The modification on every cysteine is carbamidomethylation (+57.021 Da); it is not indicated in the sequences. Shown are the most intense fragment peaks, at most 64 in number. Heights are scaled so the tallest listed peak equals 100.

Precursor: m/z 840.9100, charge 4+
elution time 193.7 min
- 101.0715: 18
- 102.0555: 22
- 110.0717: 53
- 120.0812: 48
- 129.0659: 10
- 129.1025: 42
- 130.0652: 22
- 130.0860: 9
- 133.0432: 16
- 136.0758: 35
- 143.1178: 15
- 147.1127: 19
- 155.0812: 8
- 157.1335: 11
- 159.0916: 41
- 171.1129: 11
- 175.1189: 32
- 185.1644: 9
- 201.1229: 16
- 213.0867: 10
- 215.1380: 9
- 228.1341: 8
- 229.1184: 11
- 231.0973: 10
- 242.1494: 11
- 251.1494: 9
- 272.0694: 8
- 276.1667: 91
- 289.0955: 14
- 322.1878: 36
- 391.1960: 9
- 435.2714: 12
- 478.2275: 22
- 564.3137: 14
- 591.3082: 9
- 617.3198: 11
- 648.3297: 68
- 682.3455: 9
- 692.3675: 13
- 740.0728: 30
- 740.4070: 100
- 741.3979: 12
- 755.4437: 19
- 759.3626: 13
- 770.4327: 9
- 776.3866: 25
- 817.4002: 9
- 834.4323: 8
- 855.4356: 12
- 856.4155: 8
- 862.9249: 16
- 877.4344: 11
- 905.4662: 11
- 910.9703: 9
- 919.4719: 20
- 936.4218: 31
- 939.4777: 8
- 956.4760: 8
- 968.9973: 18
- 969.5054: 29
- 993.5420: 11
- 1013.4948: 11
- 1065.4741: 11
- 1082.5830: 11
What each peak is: 101.07 (Imm-Q); 102.06 (Imm-E); 110.07 (Imm-H); 120.08 (Imm-F); 133.04 (Imm-C(cam)); 136.08 (Imm-Y); 143.12 (internal GL-CO); 157.13 (a2); 159.09 (Imm-W); 171.11 (internal GL); 175.12 (y1); 201.12 (internal LS); 213.09 (internal TE-H2O); 231.10 (internal TE); 251.15 (internal LH); 276.17 (y2); 289.10 (internal CQ); 322.19 (b3); 391.20 (y3); 435.27 (b4); 478.23 (y4); 564.31 (b5); 591.31 (y5); 648.33 (y6); 692.37 (b6); 759.36 (y7-NH3); 776.39 (y7); 855.44 (b7); 862.92 (b15^2); 919.47 (b16^2); 936.42 (y8); 956.48 (b8); 969.00 (b17^2); 969.51 (b17^2+i); 1013.49 (b9); 1065.47 (y9)
Rank 1: ALHLEQYTGLFEQHGLVWATECQGLSDTR via the M+1 peak
Estimated probability: 90%
Other possibilities: none close
Molecular formula: C148H223N41O47S | Bonds covered: 19 of 28 | Protein match: Arf-GAP with Rho-GAP domain, ANK repeat and PH domain-containing protein 1 (ARAP1, Q96P48) | Location: 17-45 | Observed mass: 3359.611 Da (M+1 peak) | Order not fixed by the main ion series: A1-H3, L10-G15, W18-T20

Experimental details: Source species: Homo sapiens. Conditions of this sample: material: peripheral blood mononuclear cells; treatment: inflammatory stimulation; extract: cytoplasmic protein fraction; method: Q Exactive, shotgun LC-MS/MS. Digestion of the proteins employed trypsin. How were the ions fragmented? By HCD.